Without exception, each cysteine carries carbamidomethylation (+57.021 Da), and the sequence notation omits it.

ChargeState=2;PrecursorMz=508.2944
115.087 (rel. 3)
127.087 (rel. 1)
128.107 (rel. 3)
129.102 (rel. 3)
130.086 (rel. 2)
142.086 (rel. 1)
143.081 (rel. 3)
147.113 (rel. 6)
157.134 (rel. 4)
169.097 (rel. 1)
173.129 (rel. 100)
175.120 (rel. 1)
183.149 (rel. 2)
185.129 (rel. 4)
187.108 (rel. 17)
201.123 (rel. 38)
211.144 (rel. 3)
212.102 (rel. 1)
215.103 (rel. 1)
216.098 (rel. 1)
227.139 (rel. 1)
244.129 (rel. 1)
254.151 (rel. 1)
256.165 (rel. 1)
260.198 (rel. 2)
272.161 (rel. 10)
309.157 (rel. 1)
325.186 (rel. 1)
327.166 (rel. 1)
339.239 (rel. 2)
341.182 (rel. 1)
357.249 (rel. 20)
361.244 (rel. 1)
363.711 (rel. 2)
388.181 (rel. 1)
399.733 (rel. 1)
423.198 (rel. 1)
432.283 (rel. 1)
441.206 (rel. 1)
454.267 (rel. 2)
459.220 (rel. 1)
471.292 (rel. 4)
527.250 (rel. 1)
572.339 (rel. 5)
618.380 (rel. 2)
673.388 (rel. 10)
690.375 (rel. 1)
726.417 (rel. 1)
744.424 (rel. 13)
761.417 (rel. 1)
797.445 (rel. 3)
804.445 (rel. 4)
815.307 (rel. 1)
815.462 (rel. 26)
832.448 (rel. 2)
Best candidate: SLAATTNPLK (confident, 99%)
Mods: none; Chemical formula: C44H78N12O15; Calculated mass: 1014.5710 Da; Precursor mass error: +3.2 ppm; Intensity explained: 84%; Backbone bonds with an ion: 8 of 9; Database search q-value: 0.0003; Measured neutral mass: 1014.574 Da
Labelled peaks:
* 147.113 = y1+
* 260.198 = y2+
* 357.249 = y3+
* 471.292 = y4+
* 572.339 = y5+
* 673.388 = y6+
* 744.424 = y7+
* 815.462 = y8+
* 201.123 = b2+
* 272.161 = b3+
* 129.102 = y1-H2O+
* 130.086 = y1-NH3+
* 339.239 = y3-H2O+
* 454.267 = y4-NH3+
* 726.417 = y7-H2O+
* 363.711 = y7-H2O++
* 797.445 = y8-H2O+
* 254.151 = b3-H2O+
* 325.186 = b4-H2O+
* 173.129 = a2+
* 115.087 = internal-AA-CO
* 143.081 = internal-AA
* 157.134 = internal-LA-CO
* 183.149 = internal-PL-CO
* 185.129 = internal-LA
* 211.144 = internal-PL
* 212.102 = internal-NP
* 216.098 = internal-TN
* 244.129 = internal-AAT
* 256.165 = internal-LAA
* 388.181 = internal-ATTN

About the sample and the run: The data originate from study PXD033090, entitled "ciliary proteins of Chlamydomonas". The sample under study is from Chlamydomonas reinhardtii. Conditions of this sample: strain: 21gr (CC-1690, mt+); genotype: wild type; material: cilia. The protease used was trypsin. Instrument: Q Exactive HF (fragmentation by HCD).